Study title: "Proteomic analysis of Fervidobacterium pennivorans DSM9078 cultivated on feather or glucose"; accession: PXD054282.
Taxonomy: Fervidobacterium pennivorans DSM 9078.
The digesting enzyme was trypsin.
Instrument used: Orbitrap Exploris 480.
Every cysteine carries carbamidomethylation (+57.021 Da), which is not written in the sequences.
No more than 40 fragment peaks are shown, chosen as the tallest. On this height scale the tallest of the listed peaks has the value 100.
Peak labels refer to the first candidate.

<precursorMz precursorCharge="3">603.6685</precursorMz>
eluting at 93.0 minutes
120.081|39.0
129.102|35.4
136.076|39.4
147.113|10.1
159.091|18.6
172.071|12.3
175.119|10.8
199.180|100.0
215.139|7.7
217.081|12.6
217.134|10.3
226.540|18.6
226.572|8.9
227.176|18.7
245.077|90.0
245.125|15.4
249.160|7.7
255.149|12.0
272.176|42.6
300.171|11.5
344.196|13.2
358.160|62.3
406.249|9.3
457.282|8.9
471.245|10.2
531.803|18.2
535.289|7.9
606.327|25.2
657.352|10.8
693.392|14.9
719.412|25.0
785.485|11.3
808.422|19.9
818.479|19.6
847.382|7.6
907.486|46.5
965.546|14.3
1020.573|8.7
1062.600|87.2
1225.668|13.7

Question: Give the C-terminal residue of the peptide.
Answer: Lysine, i.e. K.

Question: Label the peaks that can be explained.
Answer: a2 at 199.180, internal DE at 245.077, y9 at 1062.600, internal IDE at 358.160, imm. Y at 136.076, imm. F at 120.081, y1-H2O at 129.102, y5 at 606.327, y6 at 719.412, y7 at 818.479, b2 at 227.176, y9++ at 531.803, y8 at 965.546, y10 at 1225.668, internal PFV at 344.196, internal DE-CO at 217.081, b4 at 471.245, y1 at 147.113, y3 at 406.249, internal PFVI at 457.282, y4 at 535.289

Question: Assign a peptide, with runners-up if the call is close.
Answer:
1. LIDELYPFVIAEMKK [99%]

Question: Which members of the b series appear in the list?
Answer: b2 and b4.